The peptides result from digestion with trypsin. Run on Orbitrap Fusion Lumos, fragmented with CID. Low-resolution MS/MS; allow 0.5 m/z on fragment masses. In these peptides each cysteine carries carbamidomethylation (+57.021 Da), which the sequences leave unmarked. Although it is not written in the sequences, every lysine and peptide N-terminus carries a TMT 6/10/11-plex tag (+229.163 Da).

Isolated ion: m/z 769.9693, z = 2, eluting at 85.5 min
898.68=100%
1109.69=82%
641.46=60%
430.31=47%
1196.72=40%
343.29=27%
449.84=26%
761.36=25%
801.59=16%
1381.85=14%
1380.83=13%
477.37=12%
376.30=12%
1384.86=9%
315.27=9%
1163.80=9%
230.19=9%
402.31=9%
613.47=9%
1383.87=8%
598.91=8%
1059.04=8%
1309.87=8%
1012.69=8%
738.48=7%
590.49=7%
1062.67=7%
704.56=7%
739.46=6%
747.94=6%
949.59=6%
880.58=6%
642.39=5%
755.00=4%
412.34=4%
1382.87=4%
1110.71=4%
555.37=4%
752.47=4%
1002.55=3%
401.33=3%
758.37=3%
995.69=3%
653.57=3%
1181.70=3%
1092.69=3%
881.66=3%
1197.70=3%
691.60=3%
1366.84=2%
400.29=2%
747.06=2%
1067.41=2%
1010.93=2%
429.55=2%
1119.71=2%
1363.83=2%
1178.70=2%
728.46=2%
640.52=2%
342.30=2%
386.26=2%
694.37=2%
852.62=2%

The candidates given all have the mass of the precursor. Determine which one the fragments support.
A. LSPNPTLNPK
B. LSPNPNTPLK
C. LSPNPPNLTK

The peptide is LSPNPPNLTK (C). Matched fragment ions of the b and y series: 15 for A, 16 for B and 20 for C.

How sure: 99%
Peak assignments: {"y1": 376.30, "y2": 477.37, "y3": 590.49, "y4": 704.56, "y5": 801.59, "y5^2+": 401.33, "y6": 898.68, "y6^2+": 449.84, "y7": 1012.69, "y8": 1109.69, "y8^2+": 555.37, "y9": 1196.72, "y9^2+": 598.91, "b1": 343.29, "b2": 430.31, "b4": 641.46, "b5": 738.48, "b7": 949.59, "b8": 1062.67, "b9": 1163.80, "y6-H2O": 880.58, "y7-NH3": 995.69, "y8-NH3": 1092.69, "y9-H2O": 1178.70, "b2-H2O": 412.34, "a1": 315.27, "a2": 402.31, "a4": 613.47, "b4 isotope": 642.39, "y8 isotope": 1110.71, "y9 isotope": 1197.70}